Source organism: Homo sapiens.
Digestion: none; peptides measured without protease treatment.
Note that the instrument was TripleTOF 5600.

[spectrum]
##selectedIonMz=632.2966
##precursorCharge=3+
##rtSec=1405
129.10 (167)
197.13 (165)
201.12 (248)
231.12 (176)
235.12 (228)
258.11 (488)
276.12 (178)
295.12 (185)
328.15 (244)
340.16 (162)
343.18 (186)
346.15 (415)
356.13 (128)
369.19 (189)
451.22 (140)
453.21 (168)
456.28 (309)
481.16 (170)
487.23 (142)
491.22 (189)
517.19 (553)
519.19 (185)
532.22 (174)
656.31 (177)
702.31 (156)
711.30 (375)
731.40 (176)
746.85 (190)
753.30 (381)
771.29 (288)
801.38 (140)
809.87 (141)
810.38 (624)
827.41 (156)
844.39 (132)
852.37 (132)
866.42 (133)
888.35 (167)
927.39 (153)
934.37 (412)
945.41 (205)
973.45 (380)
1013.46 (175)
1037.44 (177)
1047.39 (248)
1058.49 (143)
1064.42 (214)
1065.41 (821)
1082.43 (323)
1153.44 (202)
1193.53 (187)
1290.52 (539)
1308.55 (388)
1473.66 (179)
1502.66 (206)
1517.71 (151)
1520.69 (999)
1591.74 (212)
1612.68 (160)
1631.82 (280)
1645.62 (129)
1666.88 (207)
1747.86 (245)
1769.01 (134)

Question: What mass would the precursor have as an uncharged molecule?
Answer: 1893.868 Da, which is the difference m/z − 1.00728 multiplied by 3.

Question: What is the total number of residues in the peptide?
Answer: Peptide length = 15 residues.

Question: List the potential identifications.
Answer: HPEEYDYMKDIVVQE (prob. 0.99)

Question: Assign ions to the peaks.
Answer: 276.12 (y2), 235.12 (b2), 771.29 (b6), 934.37 (b7), 1065.41 (b8), 1193.53 (b9), 1308.55 (b10), 711.30 (b11++), 1520.69 (b12), 810.38 (b13++), 1747.86 (b14), 258.11 (y2-H2O), 346.15 (b3-H2O), 753.30 (b6-H2O), 1047.39 (b8-H2O), 1290.52 (b10-H2O), 702.31 (b11-H2O++), 1502.66 (b12-H2O), 801.38 (b13-H2O++), 295.12 (int YM), 456.28 (int KDIV)